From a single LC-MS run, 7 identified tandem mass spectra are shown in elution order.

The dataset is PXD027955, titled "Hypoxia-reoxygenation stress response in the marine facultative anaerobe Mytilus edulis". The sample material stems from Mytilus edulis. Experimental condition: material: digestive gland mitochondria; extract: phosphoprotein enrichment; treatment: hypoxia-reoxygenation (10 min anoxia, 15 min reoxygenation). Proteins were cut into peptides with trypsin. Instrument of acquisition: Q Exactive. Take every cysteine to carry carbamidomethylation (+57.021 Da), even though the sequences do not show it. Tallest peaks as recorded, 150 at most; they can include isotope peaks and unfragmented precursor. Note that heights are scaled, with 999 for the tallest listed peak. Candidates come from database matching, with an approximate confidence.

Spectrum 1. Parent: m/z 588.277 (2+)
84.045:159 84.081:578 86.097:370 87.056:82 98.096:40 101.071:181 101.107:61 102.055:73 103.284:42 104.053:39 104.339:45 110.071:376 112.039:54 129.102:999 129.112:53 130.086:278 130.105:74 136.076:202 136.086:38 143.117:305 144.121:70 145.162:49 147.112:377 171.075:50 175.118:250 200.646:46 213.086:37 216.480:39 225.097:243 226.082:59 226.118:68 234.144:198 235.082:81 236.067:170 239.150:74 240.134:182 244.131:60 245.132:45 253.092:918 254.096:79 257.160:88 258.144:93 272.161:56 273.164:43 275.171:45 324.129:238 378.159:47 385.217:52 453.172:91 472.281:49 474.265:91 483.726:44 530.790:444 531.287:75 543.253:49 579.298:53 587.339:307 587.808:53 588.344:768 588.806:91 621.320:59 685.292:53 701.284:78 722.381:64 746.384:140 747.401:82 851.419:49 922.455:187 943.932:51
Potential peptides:
  DHAETFAQQK via the M+1 peak [99%]
Fragment ions: [(129.102, "y1-H2O"), (253.092, "b2"), (84.081, "imm(K-NH3)"), (147.112, "y1"), (110.071, "imm(H)"), (130.086, "y1-NH3"), (225.097, "a2"), (324.129, "b3"), (922.455, "y8"), (101.071, "imm(Q)"), (84.045, "imm(E-H2O)"), (258.144, "y2-NH3"), (474.265, "y4"), (453.172, "b4"), (257.160, "y2-H2O"), (235.082, "b2-H2O"), (254.096, "b2 isotope"), (701.284, "b6"), (130.105, "y1-H2O isotope"), (102.055, "imm(E)"), (722.381, "y6"), (101.107, "imm(K)"), (385.217, "y3-H2O"), (851.419, "y7"), (275.171, "y2")]

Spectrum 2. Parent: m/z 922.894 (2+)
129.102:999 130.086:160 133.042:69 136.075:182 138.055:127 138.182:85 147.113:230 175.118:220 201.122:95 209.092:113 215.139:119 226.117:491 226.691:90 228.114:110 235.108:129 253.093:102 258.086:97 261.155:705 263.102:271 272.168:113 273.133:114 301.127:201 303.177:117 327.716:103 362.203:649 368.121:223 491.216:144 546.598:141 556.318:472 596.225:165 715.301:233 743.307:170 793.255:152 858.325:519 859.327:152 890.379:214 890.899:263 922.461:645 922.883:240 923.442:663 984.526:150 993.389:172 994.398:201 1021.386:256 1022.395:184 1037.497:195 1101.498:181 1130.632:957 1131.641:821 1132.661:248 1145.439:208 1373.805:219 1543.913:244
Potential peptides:
  FDIDDHDYM[Oxidation]NSLTNK via the M+1 peak [99%]
Fragment ions: [(129.102, "y1-H2O"), (261.155, "y2"), (362.203, "y3"), (922.461, "y8-CH4SO"), (858.325, "b7"), (263.102, "b2"), (1021.386, "b8"), (715.301, "a6"), (147.113, "y1"), (368.121, "int. DDH"), (994.398, "a8 isotope"), (1022.395, "b8 isotope"), (136.075, "imm(Y)"), (1101.498, "y9"), (993.389, "a8"), (743.307, "b6"), (130.086, "y1-NH3"), (859.327, "b7 isotope"), (491.216, "b4"), (235.108, "a2")]

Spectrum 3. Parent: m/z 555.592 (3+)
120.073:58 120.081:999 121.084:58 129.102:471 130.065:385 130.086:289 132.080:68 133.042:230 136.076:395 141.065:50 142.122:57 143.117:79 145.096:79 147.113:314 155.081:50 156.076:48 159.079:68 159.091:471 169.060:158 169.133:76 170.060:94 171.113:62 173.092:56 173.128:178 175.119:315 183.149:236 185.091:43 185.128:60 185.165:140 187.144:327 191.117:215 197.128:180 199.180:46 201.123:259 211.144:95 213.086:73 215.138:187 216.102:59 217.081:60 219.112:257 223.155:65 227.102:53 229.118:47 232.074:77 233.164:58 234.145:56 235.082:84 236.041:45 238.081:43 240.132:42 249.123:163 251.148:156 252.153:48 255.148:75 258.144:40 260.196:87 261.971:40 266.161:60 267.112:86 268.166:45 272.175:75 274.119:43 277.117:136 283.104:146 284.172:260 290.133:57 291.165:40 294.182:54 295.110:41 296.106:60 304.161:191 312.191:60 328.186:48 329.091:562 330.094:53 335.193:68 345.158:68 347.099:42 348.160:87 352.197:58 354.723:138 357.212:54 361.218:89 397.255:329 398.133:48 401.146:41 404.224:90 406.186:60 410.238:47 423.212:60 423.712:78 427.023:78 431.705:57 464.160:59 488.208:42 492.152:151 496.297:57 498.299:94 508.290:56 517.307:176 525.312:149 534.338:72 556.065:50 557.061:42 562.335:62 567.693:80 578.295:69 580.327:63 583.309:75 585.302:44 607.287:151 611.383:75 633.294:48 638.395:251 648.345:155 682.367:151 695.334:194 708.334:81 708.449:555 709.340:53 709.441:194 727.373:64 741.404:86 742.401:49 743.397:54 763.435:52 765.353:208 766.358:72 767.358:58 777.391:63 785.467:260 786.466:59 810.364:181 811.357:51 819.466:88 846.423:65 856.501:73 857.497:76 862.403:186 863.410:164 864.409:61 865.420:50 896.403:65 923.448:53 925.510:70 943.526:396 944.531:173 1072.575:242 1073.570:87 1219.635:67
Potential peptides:
  EGCYMWEPLTLHK via the M+1 peak [99%]
Fragment ions: [(329.091, "b3-H2O"), (129.102, "y1-H2O"), (159.091, "imm(W)"), (136.076, "imm(Y)"), (397.255, "y3"), (147.113, "y1"), (130.086, "y1-NH3"), (284.172, "y2"), (133.042, "imm(C(cam))"), (169.060, "b2-H2O"), (492.152, "b4-H2O"), (354.723, "y6^2"), (498.299, "y4"), (819.466, "y7-H2O"), (611.383, "y5"), (159.079, "a2"), (562.335, "int. PLTLH"), (266.161, "y2-H2O"), (312.191, "int. PLT"), (352.197, "int. TLH"), (294.182, "int. PLT-H2O"), (330.094, "b3-H2O isotope"), (410.238, "y7-H2O^2"), (347.099, "b3")]

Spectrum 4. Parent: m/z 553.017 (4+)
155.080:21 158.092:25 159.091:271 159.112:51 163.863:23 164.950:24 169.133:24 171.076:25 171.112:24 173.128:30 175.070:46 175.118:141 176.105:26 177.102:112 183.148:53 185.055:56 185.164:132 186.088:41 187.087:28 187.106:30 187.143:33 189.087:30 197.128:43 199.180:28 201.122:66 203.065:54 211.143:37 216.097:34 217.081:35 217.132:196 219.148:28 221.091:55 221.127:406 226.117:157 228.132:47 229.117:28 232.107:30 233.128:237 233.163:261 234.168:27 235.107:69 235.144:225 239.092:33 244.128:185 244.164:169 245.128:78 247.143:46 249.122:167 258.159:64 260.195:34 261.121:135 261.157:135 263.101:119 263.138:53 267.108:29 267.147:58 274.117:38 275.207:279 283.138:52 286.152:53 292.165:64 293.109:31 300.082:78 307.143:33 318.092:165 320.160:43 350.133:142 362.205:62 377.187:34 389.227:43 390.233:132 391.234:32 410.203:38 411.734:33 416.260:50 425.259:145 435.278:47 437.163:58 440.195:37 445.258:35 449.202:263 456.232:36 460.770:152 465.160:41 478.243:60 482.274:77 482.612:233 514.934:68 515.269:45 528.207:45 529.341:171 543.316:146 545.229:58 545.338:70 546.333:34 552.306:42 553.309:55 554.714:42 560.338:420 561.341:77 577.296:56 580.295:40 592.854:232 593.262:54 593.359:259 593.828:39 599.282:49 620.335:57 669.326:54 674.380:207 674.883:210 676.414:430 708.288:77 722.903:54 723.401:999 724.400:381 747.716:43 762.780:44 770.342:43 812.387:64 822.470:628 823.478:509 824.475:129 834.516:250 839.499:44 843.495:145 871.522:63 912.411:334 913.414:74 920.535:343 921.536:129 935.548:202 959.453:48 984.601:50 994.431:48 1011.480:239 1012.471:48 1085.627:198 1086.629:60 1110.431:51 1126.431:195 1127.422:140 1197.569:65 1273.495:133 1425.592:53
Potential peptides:
  YKWDDTDSDFIVYGLDKK via the M+1 peak [99%]
Fragment ions: [(723.401, "y6"), (822.470, "y7"), (823.478, "y7 isotope"), (560.338, "y5"), (724.400, "y6 isotope"), (275.207, "y2"), (159.091, "imm(W)"), (449.202, "int. YGLD"), (935.548, "y8"), (1126.431, "b9"), (318.092, "int. DSD"), (543.316, "y5-NH3"), (350.133, "int. SDF"), (1273.495, "b10"), (390.233, "y3"), (824.475, "y7 2nd isotope"), (300.082, "int. DSD-H2O"), (708.288, "b5"), (561.341, "y5 isotope"), (292.165, "b2"), (362.205, "y6^2"), (478.243, "b3"), (593.262, "b4"), (320.160, "int. VYG"), (554.714, "b9-H2O^2"), (465.160, "int. DSDF"), (411.734, "y7^2"), (391.234, "y3 isotope"), (187.106, "y3-NH3^2")]

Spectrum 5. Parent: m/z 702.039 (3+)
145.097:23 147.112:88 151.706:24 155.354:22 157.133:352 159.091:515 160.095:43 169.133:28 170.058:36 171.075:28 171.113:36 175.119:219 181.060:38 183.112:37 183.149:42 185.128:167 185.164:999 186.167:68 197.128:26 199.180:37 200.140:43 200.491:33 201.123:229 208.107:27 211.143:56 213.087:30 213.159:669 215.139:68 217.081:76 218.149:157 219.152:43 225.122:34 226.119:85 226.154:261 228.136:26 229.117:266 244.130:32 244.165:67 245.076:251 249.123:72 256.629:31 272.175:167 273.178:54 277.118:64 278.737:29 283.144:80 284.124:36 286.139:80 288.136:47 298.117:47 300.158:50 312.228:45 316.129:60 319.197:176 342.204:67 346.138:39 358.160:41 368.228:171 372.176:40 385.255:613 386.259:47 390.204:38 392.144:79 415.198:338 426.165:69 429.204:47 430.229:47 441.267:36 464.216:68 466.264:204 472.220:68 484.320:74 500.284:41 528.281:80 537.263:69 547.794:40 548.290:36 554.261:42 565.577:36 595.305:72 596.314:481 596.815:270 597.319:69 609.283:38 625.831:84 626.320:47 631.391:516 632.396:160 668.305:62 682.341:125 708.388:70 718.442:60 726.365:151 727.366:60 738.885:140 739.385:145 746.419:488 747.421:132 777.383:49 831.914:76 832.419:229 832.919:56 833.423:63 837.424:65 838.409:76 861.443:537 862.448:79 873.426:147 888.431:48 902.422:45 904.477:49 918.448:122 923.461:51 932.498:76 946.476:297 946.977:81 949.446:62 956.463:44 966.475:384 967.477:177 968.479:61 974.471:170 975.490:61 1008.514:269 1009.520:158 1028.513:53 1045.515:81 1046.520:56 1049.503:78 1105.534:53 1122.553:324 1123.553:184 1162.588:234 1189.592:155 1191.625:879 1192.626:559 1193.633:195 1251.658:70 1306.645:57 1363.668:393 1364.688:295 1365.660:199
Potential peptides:
  VIVEWLGDPKEELEFTAK via the M+1 peak [99%]
Fragment ions: [(185.164, "a2"), (1191.625, "y10"), (213.159, "b2"), (1192.626, "y10 isotope"), (159.091, "imm(W)"), (596.314, "y10^2"), (1363.668, "y12"), (966.475, "y8"), (415.198, "int. VEW"), (596.815, "y10^2 isotope"), (201.123, "y2-NH3"), (832.419, "y14^2 isotope"), (466.264, "y4"), (1193.633, "y10 2nd isotope"), (967.477, "y8 isotope"), (319.197, "y3"), (218.149, "y2"), (726.365, "int. PKEELE"), (739.385, "y13^2 isotope"), (738.885, "y13^2"), (682.341, "y12^2"), (147.112, "y1"), (528.281, "int. IVEW"), (286.139, "int. LGD"), (831.914, "y14^2"), (595.305, "y5"), (708.388, "y6"), (597.319, "int. PKEEL"), (472.220, "int. WLGD"), (186.167, "a2 isotope"), (837.424, "y7"), (833.423, "y14^2 3rd isotope"), (949.446, "y8-NH3"), (968.479, "y8 2nd isotope"), (727.366, "int. PKEELE isotope"), (1306.645, "y11"), (832.919, "y14^2 2nd isotope"), (312.228, "b3"), (219.152, "y2 isotope"), (200.140, "y2-H2O"), (160.095, "imm(W) isotope"), (547.794, "y9^2"), (372.176, "int. EEL"), (390.204, "int. LEF"), (441.267, "b4"), (225.122, "y4-NH3^2")]

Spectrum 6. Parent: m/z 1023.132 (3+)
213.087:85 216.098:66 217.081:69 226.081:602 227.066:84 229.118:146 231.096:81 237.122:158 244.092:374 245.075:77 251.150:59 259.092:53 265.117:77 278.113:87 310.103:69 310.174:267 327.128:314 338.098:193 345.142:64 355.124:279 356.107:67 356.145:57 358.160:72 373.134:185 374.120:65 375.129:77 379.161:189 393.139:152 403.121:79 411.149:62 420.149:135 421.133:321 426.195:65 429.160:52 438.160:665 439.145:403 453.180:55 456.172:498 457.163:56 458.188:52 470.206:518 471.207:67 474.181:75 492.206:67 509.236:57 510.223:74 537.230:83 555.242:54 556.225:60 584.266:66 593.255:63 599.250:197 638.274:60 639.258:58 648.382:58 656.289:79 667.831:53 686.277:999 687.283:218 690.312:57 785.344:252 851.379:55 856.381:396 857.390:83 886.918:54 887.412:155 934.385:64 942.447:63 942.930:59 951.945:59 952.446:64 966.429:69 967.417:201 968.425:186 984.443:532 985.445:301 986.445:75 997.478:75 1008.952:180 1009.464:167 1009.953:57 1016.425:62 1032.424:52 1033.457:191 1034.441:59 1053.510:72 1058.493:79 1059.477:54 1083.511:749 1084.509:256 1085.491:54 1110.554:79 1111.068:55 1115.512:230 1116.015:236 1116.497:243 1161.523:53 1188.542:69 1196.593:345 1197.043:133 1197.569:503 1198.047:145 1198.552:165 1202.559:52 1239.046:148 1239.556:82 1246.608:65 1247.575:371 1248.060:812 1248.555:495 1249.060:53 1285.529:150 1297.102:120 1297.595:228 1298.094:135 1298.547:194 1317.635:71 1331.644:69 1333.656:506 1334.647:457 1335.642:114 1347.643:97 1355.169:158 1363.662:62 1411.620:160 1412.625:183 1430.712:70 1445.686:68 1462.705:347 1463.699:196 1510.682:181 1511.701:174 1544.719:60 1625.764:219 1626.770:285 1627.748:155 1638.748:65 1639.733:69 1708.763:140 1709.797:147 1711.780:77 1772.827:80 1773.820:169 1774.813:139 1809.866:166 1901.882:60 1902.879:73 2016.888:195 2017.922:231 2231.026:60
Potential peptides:
  ENETVTYNVDEFYEHLVQAVSECYK via the M+1 peak [99%]
Fragment ions: [(686.277, "y5"), (1083.511, "y9"), (226.081, "b2-H2O"), (984.443, "y8"), (470.206, "y3"), (1333.656, "y11"), (456.172, "b4-H2O"), (856.381, "y7"), (244.092, "b2"), (1247.575, "y20^2"), (1462.705, "y12"), (1196.593, "y10"), (985.445, "y8 isotope"), (1626.770, "y13 isotope"), (355.124, "b3-H2O"), (310.174, "y2"), (1084.509, "y9 isotope"), (785.344, "y6"), (1116.015, "y18^2 isotope"), (1115.512, "y18^2"), (1297.595, "y21^2 isotope"), (1625.764, "y13"), (687.283, "y5 isotope"), (967.417, "y8-NH3"), (599.250, "y4"), (1463.699, "y12 isotope"), (2016.888, "y16"), (1033.457, "b9-NH3"), (379.161, "int. TYN"), (968.425, "y8-NH3 isotope"), (373.134, "b3"), (1008.952, "y16^2"), (1773.820, "y14 isotope"), (237.122, "int. TY-CO"), (887.412, "y14^2 isotope"), (1239.046, "y20-NH3^2"), (1774.813, "y14 2nd isotope"), (1298.094, "y21^2 2nd isotope"), (1197.043, "y19^2"), (1297.102, "y21^2"), (1347.643, "y22^2"), (278.113, "int. YN"), (213.087, "int. ET-H2O"), (227.066, "b2-NH3"), (857.390, "y7 isotope"), (1239.556, "y20-NH3^2 isotope"), (231.096, "int. ET"), (1772.827, "y14"), (656.289, "b6-H2O"), (1058.493, "y17^2"), (245.075, "int. DE"), (265.117, "int. TY"), (986.445, "y8 2nd isotope"), (474.181, "b4"), (1902.879, "y15 isotope"), (966.429, "y8-H2O"), (1188.542, "y19-NH3^2"), (217.081, "int. SE"), (1445.686, "y12-NH3"), (492.206, "int. YNVD"), (471.207, "y3 isotope"), (356.107, "b3-NH3"), (216.098, "a2"), (934.385, "b8-NH3"), (345.142, "a3"), (942.447, "y15-H2O^2"), (556.225, "b5-NH3"), (1901.882, "y15"), (251.150, "int. HL"), (942.930, "y15-NH3^2"), (457.163, "b4-NH3"), (453.180, "y3-NH3"), (886.918, "y14^2"), (555.242, "b5-H2O"), (458.188, "int. NVDE")]

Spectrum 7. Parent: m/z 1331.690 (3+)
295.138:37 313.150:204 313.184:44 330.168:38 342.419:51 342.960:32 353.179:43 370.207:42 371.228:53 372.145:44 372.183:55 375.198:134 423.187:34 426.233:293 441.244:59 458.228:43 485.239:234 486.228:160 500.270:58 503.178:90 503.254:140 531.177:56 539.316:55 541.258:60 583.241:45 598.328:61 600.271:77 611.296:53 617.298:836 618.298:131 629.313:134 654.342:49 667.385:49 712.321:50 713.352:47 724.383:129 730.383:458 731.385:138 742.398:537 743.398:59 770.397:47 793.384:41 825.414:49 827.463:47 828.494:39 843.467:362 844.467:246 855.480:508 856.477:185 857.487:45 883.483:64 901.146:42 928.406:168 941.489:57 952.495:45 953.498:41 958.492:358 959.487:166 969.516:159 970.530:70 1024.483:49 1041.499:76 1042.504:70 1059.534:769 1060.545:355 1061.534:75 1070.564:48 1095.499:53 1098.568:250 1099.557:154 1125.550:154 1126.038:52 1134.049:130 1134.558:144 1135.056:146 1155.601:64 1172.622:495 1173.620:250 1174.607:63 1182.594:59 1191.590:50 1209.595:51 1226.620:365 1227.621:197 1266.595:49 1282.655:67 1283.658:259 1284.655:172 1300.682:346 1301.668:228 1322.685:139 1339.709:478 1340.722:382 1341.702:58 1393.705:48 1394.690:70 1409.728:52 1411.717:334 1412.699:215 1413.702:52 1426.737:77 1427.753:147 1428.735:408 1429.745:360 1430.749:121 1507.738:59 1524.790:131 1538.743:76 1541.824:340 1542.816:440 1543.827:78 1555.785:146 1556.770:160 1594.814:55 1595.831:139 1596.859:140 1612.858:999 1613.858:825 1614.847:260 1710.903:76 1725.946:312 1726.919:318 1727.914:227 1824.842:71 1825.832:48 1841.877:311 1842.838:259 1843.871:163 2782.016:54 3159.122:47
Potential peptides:
  KELEEIINEQISEGNDPTNLIALQQITDLLNQNNK via the M+1 peak [98%]
Fragment ions: [(1612.858, "y14"), (617.298, "y5"), (1613.858, "y14 isotope"), (1059.534, "y9"), (742.398, "b6"), (855.480, "b7"), (1172.622, "y10"), (1339.709, "b11"), (730.383, "y6"), (1542.816, "y13 isotope"), (1428.735, "y12"), (1340.722, "b11 isotope"), (1226.620, "b10"), (843.467, "y7"), (1429.745, "y12 isotope"), (958.492, "y8"), (1060.545, "y9 isotope"), (1300.682, "y11"), (1541.824, "y13"), (1411.717, "y12-NH3"), (1725.946, "y15"), (1841.877, "b16"), (426.233, "int. PTNL"), (1283.658, "y23^2"), (1098.568, "b9"), (1173.620, "y10 isotope"), (844.467, "y7 isotope"), (313.150, "int. PTN"), (1227.621, "b10 isotope"), (856.477, "b7 isotope"), (959.487, "y8 isotope"), (486.228, "y4-NH3"), (969.516, "b8"), (1125.550, "b20-NH3^2"), (1555.785, "b13"), (1135.056, "b20^2 2nd isotope"), (1134.558, "b20^2 isotope"), (503.254, "y4"), (1595.831, "y14-NH3"), (1322.685, "b11-NH3"), (731.385, "y6 isotope"), (629.313, "b5"), (375.198, "y3"), (1524.790, "y13-NH3"), (618.298, "y5 isotope"), (1134.049, "b20^2"), (724.383, "b6-H2O"), (1430.749, "y12 2nd isotope"), (1543.827, "y13 2nd isotope"), (1426.737, "b12"), (600.271, "y5-NH3"), (1538.743, "b13-NH3"), (1824.842, "b16-NH3"), (1282.655, "b23^2"), (1155.601, "y10-NH3"), (743.398, "b6 isotope"), (441.244, "int. ALQQ"), (500.270, "b4"), (539.316, "int. PTNLI"), (371.228, "b3"), (611.296, "b5-H2O"), (1209.595, "b10-NH3"), (1070.564, "a9"), (1825.832, "b16-NH3 isotope"), (713.352, "y6-NH3"), (952.495, "b8-NH3"), (857.487, "b7 2nd isotope"), (313.184, "int. ALQ"), (370.207, "int. LQQ"), (953.498, "b8-NH3 isotope"), (295.138, "int. PTN-H2O")]